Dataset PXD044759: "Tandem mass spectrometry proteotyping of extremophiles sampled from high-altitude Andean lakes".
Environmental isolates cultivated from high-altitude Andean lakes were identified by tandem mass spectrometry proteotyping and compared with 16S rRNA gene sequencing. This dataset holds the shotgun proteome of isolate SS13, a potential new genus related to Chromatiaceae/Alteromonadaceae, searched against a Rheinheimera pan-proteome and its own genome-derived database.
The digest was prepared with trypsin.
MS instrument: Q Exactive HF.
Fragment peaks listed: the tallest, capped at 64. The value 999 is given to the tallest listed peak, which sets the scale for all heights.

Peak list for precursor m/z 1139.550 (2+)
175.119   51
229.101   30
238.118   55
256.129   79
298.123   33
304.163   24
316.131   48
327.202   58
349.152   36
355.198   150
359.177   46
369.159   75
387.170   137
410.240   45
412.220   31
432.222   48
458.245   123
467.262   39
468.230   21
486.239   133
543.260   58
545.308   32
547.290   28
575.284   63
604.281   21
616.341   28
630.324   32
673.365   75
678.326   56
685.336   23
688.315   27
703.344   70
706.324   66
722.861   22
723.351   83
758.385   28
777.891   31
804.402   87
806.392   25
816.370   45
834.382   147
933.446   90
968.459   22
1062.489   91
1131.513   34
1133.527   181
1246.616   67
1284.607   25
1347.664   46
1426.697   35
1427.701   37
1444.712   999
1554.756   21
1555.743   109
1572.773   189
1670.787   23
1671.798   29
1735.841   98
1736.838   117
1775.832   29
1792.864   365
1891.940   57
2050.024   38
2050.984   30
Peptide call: MPSAVGYQPTLAEEMGALQER
Confidence: 0.99
Chemical formula: C97H156N26O33S2; Monoisotopic mass: 2277.0770 Da; Matched intensity: 88%; Bond coverage: 19 of 20; Measured neutral mass: 2277.085 Da; Order taken from the database: M1-P2
Labelled peaks:
175.119   51 y1+
229.101   30 b2+
238.118   55 int PSA-H2O
256.129   79 int PSA
298.123   33 b3-H2O+
304.163   24 y2+
316.131   48 b3+
327.202   58 none
349.152   36 int GYQ
355.198   150 int PSAV
359.177   46 a4+
369.159   75 b4-H2O+
387.170   137 b4+
410.240   45 none
412.220   31 int PSAVG
432.222   48 y3+
458.245   123 a5+
467.262   39 none
468.230   21 b5-H2O+
486.239   133 b5+
543.260   58 b6+
545.308   32 y4+
547.290   28 none
575.284   63 int PSAVGY
604.281   21 none
616.341   28 y5+
630.324   32 none
673.365   75 y6+
678.326   56 a7+
685.336   23 none
688.315   27 b7-H2O+
703.344   70 none
706.324   66 b7+
722.861   22 y13++
723.351   83 none
758.385   28 none
777.891   31 y14-H2O++
804.402   87 y7+
806.392   25 a8+
816.370   45 b8-H2O+
834.382   147 b8+
933.446   90 y8+
968.459   22 none
1062.489   91 y9+
1131.513   34 none
1133.527   181 y10+
1246.616   67 y11+
1284.607   25 none
1347.664   46 y12+
1426.697   35 y13-H2O+
1427.701   37 y13-NH3+
1444.712   999 y13+
1554.756   21 y14-H2O+
1555.743   109 y14-NH3+
1572.773   189 y14+
1670.787   23 none
1671.798   29 none
1735.841   98 y15+
1736.838   117 y15+ isotope
1775.832   29 y16-NH3+
1792.864   365 y16+
1891.940   57 y17+
2050.024   38 none
2050.984   30 none